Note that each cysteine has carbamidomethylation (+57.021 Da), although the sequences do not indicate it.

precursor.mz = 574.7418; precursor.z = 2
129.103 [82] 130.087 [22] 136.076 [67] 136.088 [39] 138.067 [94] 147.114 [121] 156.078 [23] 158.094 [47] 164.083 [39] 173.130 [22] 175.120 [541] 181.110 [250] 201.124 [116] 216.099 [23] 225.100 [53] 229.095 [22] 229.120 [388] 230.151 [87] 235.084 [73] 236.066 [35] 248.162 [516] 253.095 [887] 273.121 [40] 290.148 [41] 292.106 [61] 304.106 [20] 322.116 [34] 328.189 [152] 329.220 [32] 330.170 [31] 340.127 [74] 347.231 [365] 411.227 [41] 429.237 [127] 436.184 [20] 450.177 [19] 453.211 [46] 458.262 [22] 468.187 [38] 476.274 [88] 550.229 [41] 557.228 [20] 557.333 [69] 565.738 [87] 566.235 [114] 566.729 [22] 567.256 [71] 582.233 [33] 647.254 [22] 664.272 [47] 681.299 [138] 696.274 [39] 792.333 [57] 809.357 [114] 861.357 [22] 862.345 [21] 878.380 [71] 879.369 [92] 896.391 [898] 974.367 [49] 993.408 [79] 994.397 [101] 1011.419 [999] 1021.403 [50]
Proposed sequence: HDSQNNYDR
Estimated probability: 0.99
PTMs: none; Elemental formula: C45H65N17O19; Matched intensity: 63%; Cleavages seen: 8 of 8; Termini: one end was not made by the enzyme
Matched peaks: imm. Y at 136.076 | y1-NH3 at 158.094 | y1 at 175.120 | int SQ at 216.099 | a2 at 225.100 | int NN at 229.095 | b2-H2O at 235.084 | b2 at 253.095 | y2-NH3 at 273.121 | y2 at 290.148 | b3-H2O at 322.116 | b3 at 340.127 | y3-NH3 at 436.184 | b4-H2O at 450.177 | y3 at 453.211 | b4 at 468.187 | y4-NH3 at 550.229 | precursor-H2O++ at 565.738 | precursor-NH3++ at 566.235 | y4 at 567.256 | b5 at 582.233 | y5-NH3 at 664.272 | y5 at 681.299 | b6 at 696.274 | y6-NH3 at 792.333 | y6 at 809.357 | y7-H2O at 878.380 | y7-NH3 at 879.369 | y7 at 896.391 | b8 at 974.367 | y8-H2O at 993.408 | y8-NH3 at 994.397 | y8 at 1011.419

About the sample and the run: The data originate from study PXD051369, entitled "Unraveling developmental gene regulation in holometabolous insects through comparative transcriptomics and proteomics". The sample was taken from Bombyx mori. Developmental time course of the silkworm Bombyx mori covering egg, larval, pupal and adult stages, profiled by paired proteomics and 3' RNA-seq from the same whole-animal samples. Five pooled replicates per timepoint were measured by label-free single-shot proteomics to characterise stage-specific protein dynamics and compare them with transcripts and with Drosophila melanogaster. Sample details: material: whole animal; time: egg, freshly laid (white); stage: egg. Digestion of the proteins employed trypsin. The spectra come from Orbitrap Exploris 480, and fragmentation was by HCD.